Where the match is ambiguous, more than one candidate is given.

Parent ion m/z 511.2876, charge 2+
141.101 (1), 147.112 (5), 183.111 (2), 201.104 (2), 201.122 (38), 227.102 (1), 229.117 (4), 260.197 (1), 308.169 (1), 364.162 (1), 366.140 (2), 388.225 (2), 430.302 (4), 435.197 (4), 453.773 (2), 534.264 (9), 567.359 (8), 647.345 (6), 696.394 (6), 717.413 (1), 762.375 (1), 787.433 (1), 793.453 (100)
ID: DLPEHAVLK
Probability correct: 99%
Modified residues: none
Formula: C46H76N12O14
Calculated monoisotopic mass: 1020.5604 Da
Mass error: +0.2 ppm
Protein's organism: Homo sapiens
Order not shown by the fragments: A6-V7
Identified fragments:
147.112 y1
201.122 a2
227.102 int. PE
229.117 b2
260.197 y2
308.169 int. HAV
364.162 int. PEH
388.225 y7-H2O^2
430.302 y4
435.197 int. PEHA
453.773 y8^2
534.264 int. PEHAV
567.359 y5
647.345 int. PEHAVL
696.394 y6
762.375 b7
793.453 y7

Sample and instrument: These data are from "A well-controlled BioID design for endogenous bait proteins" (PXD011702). Species sampled: Homo sapiens. Recorded for this sample: strain: HCT116; material: cells; treatment: doxorubicin and biotin; dose: doxorubicin 1 µM; biotin 50 µM; time: 24 h; medium: McCoy's 5A with dialyzed FBS; extract: streptavidin enrichment of biotinylated proteins. Peptides were produced with trypsin as the protease. Analysis was carried out on Q Exactive. Multiply charged fragments may be listed at their singly charged m/z, since the data were charge-deconvoluted.